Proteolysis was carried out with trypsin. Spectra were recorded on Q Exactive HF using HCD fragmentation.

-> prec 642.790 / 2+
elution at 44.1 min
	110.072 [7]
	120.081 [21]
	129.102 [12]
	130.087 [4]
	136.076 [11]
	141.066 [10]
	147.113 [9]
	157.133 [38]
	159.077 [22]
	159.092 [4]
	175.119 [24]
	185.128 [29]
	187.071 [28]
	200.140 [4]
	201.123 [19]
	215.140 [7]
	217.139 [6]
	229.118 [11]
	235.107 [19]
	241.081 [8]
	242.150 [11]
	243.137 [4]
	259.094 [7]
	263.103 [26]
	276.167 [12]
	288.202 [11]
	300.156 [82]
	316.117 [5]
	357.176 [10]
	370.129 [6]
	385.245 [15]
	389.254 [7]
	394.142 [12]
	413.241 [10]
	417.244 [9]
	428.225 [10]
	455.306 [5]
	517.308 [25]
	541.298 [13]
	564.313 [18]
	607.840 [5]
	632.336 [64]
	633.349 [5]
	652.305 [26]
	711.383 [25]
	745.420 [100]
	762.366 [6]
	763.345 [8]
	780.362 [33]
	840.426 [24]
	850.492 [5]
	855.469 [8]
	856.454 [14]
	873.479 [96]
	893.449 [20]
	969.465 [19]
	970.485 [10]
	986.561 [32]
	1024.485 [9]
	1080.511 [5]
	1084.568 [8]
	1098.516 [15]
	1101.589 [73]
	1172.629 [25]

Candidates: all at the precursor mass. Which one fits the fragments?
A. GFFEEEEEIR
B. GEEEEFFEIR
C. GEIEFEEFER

Which one? B, GEEEEFFEIR. Number of matched b and y ions: 3 for A, 10 for B and 4 for C.

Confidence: near certain
Annotation: 120.081 imm. F; 159.077 a2; 175.119 y1; 187.071 b2; 288.202 y2; 316.117 b3; 417.244 y3; 564.313 y4; 711.383 y5; 840.426 y6; 969.465 y7; 1080.511 y8-H2O; 1098.516 y8
Further peaks fit a co-eluting peptide: LADLQIDQLTR [z=2] - 185.128 b2; 276.167 y2; 300.156 b3; 389.254 y3; 413.241 b4; 517.308 y4; 541.298 b5; 632.336 y5; 745.420 y6; 873.479 y7; 986.561 y8; 1101.589 y9; 1172.629 y10